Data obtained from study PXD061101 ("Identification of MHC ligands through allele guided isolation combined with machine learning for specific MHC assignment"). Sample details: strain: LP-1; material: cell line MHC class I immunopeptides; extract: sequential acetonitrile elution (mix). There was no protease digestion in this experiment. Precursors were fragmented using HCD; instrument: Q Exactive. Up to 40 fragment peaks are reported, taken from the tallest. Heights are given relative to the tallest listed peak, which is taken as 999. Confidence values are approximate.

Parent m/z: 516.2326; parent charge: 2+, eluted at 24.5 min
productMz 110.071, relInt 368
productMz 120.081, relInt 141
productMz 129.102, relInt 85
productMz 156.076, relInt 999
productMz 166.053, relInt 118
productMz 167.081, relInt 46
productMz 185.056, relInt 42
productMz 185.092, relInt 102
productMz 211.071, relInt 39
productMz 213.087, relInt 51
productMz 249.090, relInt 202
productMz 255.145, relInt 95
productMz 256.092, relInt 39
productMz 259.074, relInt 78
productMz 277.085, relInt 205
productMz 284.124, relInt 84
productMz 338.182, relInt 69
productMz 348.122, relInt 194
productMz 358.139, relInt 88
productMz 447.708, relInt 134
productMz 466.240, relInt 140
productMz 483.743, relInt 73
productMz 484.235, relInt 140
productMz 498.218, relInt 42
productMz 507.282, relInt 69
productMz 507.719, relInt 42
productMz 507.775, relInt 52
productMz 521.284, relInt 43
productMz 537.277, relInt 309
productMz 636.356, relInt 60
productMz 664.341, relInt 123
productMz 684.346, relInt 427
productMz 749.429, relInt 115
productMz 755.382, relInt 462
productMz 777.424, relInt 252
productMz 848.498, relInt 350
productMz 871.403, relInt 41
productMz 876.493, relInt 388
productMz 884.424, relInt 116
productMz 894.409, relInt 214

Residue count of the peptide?
8 residues in total.

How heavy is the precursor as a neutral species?
Neutral mass: 1030.451 Da; formula: (m/z − 1.00728) × 2.

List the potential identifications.
1. M[+15.9949]EAFAQRY, probability 99%

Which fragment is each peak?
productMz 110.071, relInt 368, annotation n/a
productMz 120.081, relInt 141, annotation immonium F
productMz 129.102, relInt 85, annotation n/a
productMz 156.076, relInt 999, annotation n/a
productMz 166.053, relInt 118, annotation n/a
productMz 167.081, relInt 46, annotation n/a
productMz 185.056, relInt 42, annotation n/a
productMz 185.092, relInt 102, annotation n/a
productMz 211.071, relInt 39, annotation n/a
productMz 213.087, relInt 51, annotation b2-CH4SO
productMz 249.090, relInt 202, annotation a2
productMz 255.145, relInt 95, annotation n/a
productMz 256.092, relInt 39, annotation n/a
productMz 259.074, relInt 78, annotation b2-H2O
productMz 277.085, relInt 205, annotation b2
productMz 284.124, relInt 84, annotation b3-CH4SO
productMz 338.182, relInt 69, annotation y2
productMz 348.122, relInt 194, annotation b3
productMz 358.139, relInt 88, annotation n/a
productMz 447.708, relInt 134, annotation n/a
productMz 466.240, relInt 140, annotation y3
productMz 483.743, relInt 73, annotation n/a
productMz 484.235, relInt 140, annotation precursor-CH4SO^2
productMz 498.218, relInt 42, annotation n/a
productMz 507.282, relInt 69, annotation n/a
productMz 507.719, relInt 42, annotation precursor-NH3^2
productMz 507.775, relInt 52, annotation n/a
productMz 521.284, relInt 43, annotation n/a
productMz 537.277, relInt 309, annotation y4
productMz 636.356, relInt 60, annotation n/a
productMz 664.341, relInt 123, annotation n/a
productMz 684.346, relInt 427, annotation y5
productMz 749.429, relInt 115, annotation n/a
productMz 755.382, relInt 462, annotation y6
productMz 777.424, relInt 252, annotation n/a
productMz 848.498, relInt 350, annotation n/a
productMz 871.403, relInt 41, annotation n/a
productMz 876.493, relInt 388, annotation n/a
productMz 884.424, relInt 116, annotation y7
productMz 894.409, relInt 214, annotation n/a

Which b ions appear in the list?
b2 and b3.

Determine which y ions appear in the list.
y2, y3, y4, y5, y6 and y7.